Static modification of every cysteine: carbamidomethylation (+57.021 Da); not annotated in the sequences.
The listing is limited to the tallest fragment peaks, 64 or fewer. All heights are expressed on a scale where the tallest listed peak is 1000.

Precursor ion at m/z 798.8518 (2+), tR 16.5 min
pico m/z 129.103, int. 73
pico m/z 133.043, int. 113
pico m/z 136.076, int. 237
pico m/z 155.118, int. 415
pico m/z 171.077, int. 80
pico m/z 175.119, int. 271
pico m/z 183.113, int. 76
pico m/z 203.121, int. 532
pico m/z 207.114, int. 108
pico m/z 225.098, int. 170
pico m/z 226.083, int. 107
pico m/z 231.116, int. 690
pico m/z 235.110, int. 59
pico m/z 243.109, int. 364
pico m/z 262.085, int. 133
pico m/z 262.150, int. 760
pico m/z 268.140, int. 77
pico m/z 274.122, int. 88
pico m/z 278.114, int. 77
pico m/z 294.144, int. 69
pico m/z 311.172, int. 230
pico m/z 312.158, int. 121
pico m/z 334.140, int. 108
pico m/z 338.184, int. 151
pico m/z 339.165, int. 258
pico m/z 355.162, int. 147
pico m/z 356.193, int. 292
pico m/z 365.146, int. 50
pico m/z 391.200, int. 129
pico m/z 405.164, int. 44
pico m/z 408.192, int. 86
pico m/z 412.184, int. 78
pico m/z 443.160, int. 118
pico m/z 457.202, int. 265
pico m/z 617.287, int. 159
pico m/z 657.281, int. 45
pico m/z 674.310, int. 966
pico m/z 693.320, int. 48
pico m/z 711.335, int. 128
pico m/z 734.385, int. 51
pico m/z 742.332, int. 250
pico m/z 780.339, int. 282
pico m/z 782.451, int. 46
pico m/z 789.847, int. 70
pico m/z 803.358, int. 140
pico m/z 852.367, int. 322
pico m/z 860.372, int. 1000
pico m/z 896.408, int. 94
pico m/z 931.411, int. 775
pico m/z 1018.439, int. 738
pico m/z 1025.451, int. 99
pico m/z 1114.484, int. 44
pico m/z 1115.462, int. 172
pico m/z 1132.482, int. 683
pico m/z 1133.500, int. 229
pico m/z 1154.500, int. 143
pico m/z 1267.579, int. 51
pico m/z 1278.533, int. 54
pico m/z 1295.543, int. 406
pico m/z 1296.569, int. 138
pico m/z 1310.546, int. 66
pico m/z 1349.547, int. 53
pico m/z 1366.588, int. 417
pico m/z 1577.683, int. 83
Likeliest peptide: VMAYNSAGEGPESER
Reliability: 99%
Modified residues: none
Theoretical neutral mass: 1595.6886 Da
Backbone bonds with an ion: 10 of 14
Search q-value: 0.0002
From protein: Succinate--CoA ligase [GDP-forming] subunit beta, mitochondrial (LOC725169, A0A7M7L8V2)
Taxon: Apis mellifera
Neutral mass: 1595.689 Da
Peak annotations:
860.372 y8
674.310 y6
931.411 y9
1018.439 y10
231.116 b2
1132.482 y11
203.121 a2
1366.588 y13
1295.543 y12
175.119 y1
457.202 y9-18^2+
136.076 immonium Y
1115.462 y11-17
617.287 y5
803.358 y7
207.114 AY-28 internal
278.114 YN internal
789.847 parent-18^2+
235.110 AY internal
1278.533 y12-17
1349.547 y13-17
365.146 YNS internal
657.281 y6-17
1114.484 y11-18

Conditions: The sample derives from Apis mellifera. Protease used: trypsin. Mass spectrometer used: Q Exactive.